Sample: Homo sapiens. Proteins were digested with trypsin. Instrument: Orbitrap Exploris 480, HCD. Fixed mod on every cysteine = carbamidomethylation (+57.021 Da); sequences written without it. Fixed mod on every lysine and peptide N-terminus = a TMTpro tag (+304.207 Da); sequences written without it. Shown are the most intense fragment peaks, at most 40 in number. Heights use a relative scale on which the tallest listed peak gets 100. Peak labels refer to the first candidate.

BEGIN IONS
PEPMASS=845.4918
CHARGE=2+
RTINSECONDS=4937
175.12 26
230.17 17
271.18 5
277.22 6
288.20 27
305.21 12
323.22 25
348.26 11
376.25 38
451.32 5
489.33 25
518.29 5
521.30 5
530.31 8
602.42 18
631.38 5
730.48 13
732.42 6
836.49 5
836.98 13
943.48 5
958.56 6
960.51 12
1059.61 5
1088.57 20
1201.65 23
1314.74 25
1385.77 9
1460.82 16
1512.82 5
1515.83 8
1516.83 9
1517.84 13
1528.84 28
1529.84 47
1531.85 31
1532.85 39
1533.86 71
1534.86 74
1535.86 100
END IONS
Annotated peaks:
y1 175.12
y2-NH3 271.18
y2 288.20
tag ion 305.21
a1 348.26
b1 376.25
b2 489.33
y4 518.29
b3 602.42
y5 631.38
b4 730.48
y6 732.42
precursor-H2O++ 836.49
precursor-NH3++ 836.98
y8-NH3 943.48
b6 958.56
y8 960.51
b7 1059.61
y9 1088.57
y10 1201.65
y11 1314.74
Call: ALLQNNTLTELR (0.99)
PTMs: only the fixed ones; Monoisotopic mass: 1688.9746 Da; Error: -3.3 ppm; Matched intensity: 37%; Bond coverage: 9 of 11; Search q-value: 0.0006; Neutral mass: 1688.969 Da; Order taken from the database: T9-E10